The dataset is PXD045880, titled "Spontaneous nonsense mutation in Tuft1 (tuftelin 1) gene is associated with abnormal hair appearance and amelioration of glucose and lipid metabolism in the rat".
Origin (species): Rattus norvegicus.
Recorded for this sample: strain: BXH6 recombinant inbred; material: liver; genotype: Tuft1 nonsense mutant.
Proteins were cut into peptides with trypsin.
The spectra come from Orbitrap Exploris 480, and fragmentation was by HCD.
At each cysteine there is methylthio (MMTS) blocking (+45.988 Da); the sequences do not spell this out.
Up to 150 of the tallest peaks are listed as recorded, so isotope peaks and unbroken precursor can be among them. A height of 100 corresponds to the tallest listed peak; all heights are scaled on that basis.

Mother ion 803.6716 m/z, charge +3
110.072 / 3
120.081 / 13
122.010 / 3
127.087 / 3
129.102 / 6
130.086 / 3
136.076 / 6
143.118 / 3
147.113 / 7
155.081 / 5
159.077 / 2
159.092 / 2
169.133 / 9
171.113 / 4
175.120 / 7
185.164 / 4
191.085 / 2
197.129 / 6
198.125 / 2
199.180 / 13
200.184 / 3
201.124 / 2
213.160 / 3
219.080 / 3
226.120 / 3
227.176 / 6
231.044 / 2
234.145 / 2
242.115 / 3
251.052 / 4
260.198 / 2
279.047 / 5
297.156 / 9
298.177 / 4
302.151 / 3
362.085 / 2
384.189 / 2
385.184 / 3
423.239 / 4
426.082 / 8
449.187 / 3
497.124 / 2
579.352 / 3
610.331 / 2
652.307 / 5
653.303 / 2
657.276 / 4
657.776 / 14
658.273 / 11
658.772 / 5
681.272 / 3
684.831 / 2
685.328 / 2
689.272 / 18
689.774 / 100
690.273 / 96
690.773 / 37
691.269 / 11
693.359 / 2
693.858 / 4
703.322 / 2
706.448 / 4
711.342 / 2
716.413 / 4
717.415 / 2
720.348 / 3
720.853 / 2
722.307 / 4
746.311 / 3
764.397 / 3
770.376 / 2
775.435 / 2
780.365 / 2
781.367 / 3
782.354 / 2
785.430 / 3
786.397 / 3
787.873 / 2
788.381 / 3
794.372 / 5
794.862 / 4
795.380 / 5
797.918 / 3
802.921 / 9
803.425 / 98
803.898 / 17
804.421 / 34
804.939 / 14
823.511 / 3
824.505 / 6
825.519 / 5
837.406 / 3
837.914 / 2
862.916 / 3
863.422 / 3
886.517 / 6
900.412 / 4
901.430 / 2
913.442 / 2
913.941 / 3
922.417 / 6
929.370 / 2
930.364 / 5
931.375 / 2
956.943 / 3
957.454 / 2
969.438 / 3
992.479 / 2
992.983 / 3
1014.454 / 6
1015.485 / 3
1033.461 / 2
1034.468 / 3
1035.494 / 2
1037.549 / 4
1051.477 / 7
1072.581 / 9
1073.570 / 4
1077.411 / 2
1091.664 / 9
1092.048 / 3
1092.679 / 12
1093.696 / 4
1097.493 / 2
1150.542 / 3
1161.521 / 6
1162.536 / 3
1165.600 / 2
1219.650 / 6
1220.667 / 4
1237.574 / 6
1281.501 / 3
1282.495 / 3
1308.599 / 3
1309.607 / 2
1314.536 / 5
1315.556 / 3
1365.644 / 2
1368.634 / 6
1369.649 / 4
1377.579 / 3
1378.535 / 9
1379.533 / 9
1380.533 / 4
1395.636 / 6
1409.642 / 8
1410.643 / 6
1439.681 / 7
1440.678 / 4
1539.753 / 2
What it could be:
1) CEM(+15.99)ASTGEVACFGEGIHTAFLK, 99%
Elemental formula: C101H157N25O33S5
Calculated monoisotopic mass: 2407.9979 Da
Precursor error: -2.1 ppm
Intensity explained: 14%
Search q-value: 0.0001
Source protein: Carbamoyl-phosphate synthase [ammonia], mitochondrial (Cps1, P07756)
Precursor neutral mass: 2407.993 Da
Order taken from the database: C1-E2, G7-V9, G13-E14, G15-I16, T18-F20
Peak identities:
m/z 110.072: imm(H)
m/z 120.081: imm(F)
m/z 122.010: a1
m/z 129.102: y1-H2O
m/z 130.086: y1-NH3
m/z 147.113: y1
m/z 251.052: a2
m/z 260.198: y2
m/z 279.047: b2
m/z 362.085: b3-CH4SO
m/z 426.082: b3
m/z 497.124: b4
m/z 579.352: y5
m/z 610.331: y11++
m/z 684.831: y12++
m/z 685.328: y12++ 13C
m/z 711.342: y13-H2O++
m/z 716.413: y6
m/z 717.415: y6 13C
m/z 720.348: y13++
m/z 720.853: y13++ 13C
m/z 862.916: y16++
m/z 863.422: y16++ 13C
m/z 886.517: y8
m/z 913.442: y17++
m/z 913.941: y17++ 13C
m/z 956.943: y18++
m/z 992.479: y19++
m/z 992.983: y19++ 13C
m/z 1072.581: y10
m/z 1219.650: y11
m/z 1368.634: y12
m/z 1369.649: y12 13C
m/z 1439.681: y13
m/z 1440.678: y13 13C